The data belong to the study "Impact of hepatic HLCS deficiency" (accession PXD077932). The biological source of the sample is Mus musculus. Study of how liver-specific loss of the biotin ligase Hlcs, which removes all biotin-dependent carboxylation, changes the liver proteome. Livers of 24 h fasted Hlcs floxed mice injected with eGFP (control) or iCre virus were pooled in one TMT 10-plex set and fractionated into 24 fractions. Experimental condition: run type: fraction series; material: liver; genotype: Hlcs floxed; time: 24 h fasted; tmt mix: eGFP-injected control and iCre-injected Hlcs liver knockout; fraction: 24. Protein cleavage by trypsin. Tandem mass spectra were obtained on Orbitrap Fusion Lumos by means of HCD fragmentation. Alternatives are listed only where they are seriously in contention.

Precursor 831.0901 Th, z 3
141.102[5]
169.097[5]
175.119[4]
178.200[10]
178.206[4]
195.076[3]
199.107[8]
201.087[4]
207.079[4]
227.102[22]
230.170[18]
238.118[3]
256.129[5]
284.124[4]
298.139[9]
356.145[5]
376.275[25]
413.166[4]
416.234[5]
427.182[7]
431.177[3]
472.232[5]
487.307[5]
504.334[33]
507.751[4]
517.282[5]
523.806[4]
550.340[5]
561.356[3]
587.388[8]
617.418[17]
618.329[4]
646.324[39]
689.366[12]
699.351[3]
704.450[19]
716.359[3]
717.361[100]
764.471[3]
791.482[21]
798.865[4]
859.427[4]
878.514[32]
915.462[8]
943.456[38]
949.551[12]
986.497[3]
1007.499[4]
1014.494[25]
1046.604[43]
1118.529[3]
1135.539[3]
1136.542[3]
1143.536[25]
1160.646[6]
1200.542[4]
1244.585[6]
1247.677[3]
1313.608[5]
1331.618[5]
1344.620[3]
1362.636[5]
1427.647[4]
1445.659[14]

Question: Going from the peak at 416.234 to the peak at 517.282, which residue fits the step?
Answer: Observed difference: 101.048. Matching residue: threonine (T). Residue mass: 101.048.

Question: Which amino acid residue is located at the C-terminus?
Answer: K, lysine.

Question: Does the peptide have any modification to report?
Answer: Yes. Modification entry: a TMT 6/10/11-plex tag on the N-terminus and a TMT 6/10/11-plex tag on K20.

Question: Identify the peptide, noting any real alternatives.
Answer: [TMT6plex]-GETEAPEAETSNPASSSLQK[TMT6plex], high, 99%

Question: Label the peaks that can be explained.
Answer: 717.361 b5, 1046.604 y8, 646.324 b4, 943.456 b7, 504.334 y2, 878.514 y6, 1014.494 b8, 376.275 y1, 1143.536 b9, 227.102 internal-PE, 791.482 y5, 704.450 y4, 230.170 whole tag, 617.418 y3, 1445.659 b12, 949.551 y7, 689.366 a5, 298.139 internal-EAP, 915.462 a7, 199.107 internal-PE-28, 427.182 internal-EAPE, 1244.585 b10, 1160.646 y9, 487.307 y2-17, 416.234 b2, 169.097 internal-AP, 1313.608 b11-18, 141.102 internal-AP-28, 1331.618 b11, 256.129 internal-PAS, 517.282 b3, 618.329 a4, 201.087 internal-EA, 1427.647 b12-18, 523.806 y8^2, 986.497 a8, 431.177 internal-ETEA, 699.351 b5-18, 1247.677 y10, 238.118 internal-PAS-18

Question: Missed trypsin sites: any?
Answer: Zero missed sites.